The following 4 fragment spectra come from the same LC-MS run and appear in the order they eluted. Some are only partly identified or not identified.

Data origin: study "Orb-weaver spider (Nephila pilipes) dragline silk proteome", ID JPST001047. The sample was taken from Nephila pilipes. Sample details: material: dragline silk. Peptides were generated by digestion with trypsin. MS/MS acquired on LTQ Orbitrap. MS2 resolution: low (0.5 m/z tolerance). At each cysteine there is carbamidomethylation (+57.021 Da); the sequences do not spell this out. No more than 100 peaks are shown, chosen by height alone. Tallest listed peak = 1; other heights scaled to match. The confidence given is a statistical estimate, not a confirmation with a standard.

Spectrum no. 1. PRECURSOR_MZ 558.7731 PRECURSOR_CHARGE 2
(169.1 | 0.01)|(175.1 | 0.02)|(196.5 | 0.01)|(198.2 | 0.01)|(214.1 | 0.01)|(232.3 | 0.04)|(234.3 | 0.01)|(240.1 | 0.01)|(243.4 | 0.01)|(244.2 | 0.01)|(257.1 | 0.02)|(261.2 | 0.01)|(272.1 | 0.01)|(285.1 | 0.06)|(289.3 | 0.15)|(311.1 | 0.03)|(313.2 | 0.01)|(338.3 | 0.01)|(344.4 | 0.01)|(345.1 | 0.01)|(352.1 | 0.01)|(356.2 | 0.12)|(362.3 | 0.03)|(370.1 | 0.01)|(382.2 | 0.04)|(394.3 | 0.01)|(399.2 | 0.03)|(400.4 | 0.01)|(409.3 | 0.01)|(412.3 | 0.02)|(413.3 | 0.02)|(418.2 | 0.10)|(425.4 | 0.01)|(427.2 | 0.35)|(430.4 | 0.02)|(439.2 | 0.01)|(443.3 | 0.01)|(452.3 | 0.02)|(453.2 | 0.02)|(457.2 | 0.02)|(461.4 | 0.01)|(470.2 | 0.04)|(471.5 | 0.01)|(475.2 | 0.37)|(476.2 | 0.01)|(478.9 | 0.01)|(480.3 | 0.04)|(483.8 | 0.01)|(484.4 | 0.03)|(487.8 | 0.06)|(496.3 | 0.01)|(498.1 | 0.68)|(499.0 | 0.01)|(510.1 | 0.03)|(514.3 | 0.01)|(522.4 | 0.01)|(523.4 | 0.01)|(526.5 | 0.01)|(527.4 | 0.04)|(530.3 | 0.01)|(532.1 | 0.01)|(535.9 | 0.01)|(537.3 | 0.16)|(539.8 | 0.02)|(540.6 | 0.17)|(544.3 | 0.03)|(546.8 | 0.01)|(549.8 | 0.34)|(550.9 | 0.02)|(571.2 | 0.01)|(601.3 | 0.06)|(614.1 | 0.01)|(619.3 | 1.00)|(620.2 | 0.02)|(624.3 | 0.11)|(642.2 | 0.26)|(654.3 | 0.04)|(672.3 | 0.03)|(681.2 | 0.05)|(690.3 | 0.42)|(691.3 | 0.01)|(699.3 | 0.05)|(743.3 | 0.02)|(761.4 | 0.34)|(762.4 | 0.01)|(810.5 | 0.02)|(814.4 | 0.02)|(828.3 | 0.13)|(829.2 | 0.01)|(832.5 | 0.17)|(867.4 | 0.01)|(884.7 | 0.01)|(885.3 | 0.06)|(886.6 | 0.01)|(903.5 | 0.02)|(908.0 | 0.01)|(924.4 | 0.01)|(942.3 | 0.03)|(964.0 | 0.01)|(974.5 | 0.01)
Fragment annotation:
  232.3 y2
  285.1 b4
  289.3 y3
  356.2 b5
  399.2 a6
  418.2 y4
  427.2 b6
  475.2 y5
  476.2 y5 iso1
  480.3 b7-H2O
  487.8 y12++
  498.1 b7
  499.0 b7 iso1
  537.3 b8-H2O
  544.3 y6-H2O
  549.8 precursor-H2O++
  601.3 y7-H2O
  619.3 y7
  620.2 y7 iso1
  624.3 b9-H2O
  642.2 b9
  672.3 y8-H2O
  681.2 b10-H2O
  690.3 y8
  691.3 y8 iso1
  699.3 b10
  743.3 y9-H2O
  761.4 y9
  762.4 y9 iso1
  810.5 b11-H2O
  828.3 b11
  829.2 b11 iso1
  832.5 y10
  903.5 y11
Proposed sequence: AAAAAAAGSGEGGR
Posterior probability: 0.99
Also possible: n/a
Order not shown by the fragments: G8-S9, G13-R14

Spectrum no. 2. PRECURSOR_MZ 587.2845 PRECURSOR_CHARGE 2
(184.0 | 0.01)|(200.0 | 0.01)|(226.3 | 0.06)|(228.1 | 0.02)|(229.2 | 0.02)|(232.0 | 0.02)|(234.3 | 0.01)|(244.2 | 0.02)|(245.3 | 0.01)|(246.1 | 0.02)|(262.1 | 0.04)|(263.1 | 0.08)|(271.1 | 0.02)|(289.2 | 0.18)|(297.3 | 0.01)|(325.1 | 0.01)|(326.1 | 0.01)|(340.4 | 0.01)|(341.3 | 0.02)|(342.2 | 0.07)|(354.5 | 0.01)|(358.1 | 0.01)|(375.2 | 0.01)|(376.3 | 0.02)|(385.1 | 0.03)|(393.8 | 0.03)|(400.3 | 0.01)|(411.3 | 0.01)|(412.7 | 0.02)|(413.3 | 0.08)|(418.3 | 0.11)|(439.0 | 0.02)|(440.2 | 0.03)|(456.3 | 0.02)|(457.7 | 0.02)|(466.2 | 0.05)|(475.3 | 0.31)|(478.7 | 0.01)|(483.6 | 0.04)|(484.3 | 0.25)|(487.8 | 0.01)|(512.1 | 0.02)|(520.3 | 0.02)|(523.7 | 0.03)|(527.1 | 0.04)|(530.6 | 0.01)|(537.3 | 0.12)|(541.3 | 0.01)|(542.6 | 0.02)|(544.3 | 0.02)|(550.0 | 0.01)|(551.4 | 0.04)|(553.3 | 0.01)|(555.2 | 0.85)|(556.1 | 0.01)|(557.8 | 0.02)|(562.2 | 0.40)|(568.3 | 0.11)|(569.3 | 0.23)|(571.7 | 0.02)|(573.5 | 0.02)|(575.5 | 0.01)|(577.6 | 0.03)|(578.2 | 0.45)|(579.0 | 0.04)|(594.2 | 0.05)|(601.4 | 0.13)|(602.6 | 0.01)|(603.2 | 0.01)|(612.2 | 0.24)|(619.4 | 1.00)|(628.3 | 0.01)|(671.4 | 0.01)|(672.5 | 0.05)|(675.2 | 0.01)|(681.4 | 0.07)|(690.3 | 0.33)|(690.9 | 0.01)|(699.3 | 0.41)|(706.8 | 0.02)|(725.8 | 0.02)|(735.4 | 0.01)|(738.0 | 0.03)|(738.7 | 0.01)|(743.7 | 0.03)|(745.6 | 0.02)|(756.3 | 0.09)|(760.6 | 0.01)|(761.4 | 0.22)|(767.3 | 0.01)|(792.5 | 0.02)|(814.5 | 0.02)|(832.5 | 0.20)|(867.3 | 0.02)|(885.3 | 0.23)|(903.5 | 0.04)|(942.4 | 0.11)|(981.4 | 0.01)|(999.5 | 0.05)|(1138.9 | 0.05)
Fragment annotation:
  232.0 y2
  289.2 y3
  342.2 b5
  385.1 a6
  413.3 b6
  418.3 y4
  466.2 b7-H2O
  475.3 y5
  484.3 b7
  537.3 b8-H2O
  544.3 y6-H2O
  555.2 b8
  556.1 b8 iso1
  562.2 y6
  578.2 precursor-H2O++
  594.2 b9-H2O
  601.4 y7-H2O
  612.2 b9
  619.4 y7
  672.5 y8-H2O
  681.4 b10-H2O
  690.3 y8
  699.3 b10
  756.3 b11
  761.4 y9
  832.5 y10
  885.3 b12
  903.5 y11
  942.4 b13
  999.5 b14
Proposed sequence: GAAAAAAAGSGEGGR
Posterior probability: 0.99
Also possible: n/a
Order not shown by the fragments: G1-A4

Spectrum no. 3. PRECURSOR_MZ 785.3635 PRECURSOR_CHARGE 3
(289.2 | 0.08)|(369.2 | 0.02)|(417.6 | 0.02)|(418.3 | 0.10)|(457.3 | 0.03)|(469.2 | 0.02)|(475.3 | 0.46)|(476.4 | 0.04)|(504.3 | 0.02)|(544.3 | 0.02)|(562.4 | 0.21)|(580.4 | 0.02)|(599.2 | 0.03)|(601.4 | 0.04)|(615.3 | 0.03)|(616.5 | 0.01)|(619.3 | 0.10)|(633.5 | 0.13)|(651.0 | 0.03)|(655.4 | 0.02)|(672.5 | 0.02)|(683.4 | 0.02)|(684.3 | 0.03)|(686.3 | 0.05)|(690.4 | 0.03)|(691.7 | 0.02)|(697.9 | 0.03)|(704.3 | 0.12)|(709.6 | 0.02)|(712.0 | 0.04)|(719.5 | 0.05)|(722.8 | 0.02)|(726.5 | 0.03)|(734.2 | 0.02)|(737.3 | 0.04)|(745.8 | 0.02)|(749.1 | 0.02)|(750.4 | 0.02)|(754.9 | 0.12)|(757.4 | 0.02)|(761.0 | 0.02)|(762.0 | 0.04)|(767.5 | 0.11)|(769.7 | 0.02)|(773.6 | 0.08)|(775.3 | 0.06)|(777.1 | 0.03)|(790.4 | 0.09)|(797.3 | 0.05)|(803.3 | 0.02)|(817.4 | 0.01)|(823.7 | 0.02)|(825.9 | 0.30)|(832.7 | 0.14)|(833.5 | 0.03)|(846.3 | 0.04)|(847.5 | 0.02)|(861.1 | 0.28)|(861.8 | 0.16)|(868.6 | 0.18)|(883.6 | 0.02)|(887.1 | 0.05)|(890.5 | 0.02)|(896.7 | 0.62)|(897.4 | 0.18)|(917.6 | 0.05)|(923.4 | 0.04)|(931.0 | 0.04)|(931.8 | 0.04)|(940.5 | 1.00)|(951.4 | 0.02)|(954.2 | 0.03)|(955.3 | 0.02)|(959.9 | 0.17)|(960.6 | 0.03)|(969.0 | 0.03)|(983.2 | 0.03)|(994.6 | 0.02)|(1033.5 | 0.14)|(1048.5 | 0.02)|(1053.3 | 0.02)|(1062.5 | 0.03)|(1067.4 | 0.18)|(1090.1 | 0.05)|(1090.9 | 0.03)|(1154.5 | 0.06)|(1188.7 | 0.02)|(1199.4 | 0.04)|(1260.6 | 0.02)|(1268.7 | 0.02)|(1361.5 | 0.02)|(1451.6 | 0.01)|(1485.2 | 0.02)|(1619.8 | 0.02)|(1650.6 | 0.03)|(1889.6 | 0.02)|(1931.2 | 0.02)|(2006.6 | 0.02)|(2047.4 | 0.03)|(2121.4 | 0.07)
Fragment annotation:
  289.2 y3
  418.3 y4
  457.3 y5-H2O
  475.3 y5
  476.4 y5 iso1
  562.4 y6
  615.3 y7-H2O
  633.5 y7
  686.3 y8-H2O
  704.3 y8
  719.5 b18++
  754.9 b19++
  775.3 y9
  790.4 b20++
  846.3 y10
  861.8 b22++
  917.6 y11
  940.5 b24++
  954.2 y24++
  959.9 b25-H2O++
  969.0 b25++
  1033.5 b26++
  1053.3 b27-H2O++
  1650.6 b21
Proposed sequence: GIGYGP[+15.9949]GSGYGGGAGAAAAAAAASGEGGR
Posterior probability: 0.35
Also possible: n/a

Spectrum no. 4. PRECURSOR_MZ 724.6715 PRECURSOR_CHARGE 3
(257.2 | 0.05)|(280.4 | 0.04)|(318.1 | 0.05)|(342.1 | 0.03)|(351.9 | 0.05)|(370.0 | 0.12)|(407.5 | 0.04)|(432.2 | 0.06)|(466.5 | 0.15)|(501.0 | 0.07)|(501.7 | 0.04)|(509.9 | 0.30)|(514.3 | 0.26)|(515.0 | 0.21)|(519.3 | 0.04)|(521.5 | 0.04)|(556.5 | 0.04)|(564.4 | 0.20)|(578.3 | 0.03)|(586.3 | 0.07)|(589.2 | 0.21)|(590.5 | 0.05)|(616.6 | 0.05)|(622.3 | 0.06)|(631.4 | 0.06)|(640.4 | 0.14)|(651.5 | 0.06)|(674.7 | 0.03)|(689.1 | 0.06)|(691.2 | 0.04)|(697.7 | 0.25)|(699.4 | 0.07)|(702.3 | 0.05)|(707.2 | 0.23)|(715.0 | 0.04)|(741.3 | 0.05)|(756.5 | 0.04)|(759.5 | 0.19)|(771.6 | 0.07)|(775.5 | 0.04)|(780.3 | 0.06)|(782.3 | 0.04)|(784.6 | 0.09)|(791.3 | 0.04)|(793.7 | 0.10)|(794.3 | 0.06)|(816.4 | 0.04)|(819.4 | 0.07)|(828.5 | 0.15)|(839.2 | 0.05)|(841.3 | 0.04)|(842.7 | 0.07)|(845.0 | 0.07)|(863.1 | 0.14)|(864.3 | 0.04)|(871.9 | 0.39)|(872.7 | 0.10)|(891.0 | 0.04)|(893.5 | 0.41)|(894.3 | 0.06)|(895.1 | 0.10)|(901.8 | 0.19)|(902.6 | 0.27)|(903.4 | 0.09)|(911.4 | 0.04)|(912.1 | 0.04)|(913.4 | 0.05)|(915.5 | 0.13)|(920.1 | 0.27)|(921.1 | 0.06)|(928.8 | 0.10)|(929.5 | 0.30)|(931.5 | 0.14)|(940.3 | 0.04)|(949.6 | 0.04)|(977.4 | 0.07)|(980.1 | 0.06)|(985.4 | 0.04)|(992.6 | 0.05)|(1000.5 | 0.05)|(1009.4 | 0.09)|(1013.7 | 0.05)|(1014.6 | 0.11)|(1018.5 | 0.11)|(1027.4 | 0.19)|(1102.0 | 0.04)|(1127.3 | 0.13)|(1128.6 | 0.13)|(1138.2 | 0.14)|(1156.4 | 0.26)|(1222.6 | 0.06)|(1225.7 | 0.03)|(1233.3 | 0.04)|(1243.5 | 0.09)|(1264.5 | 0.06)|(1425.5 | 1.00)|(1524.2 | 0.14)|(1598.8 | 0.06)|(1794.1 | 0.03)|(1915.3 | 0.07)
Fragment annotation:
  257.2 b3
  370.0 b4
  564.4 b15++
  756.5 y6
  782.3 b18++
  794.3 b10-H2O
  901.8 y19++
  1027.4 y8-H2O
  1127.3 b15
Proposed sequence: AANIPSGGSGGGSGGW[+15.9949]SFSDLFK
Posterior probability: 0.20
Also possible: AANIP[+15.9949]SGGSGGGSGGWSFSDLFK - 0.05
The peaks do not settle the modification site.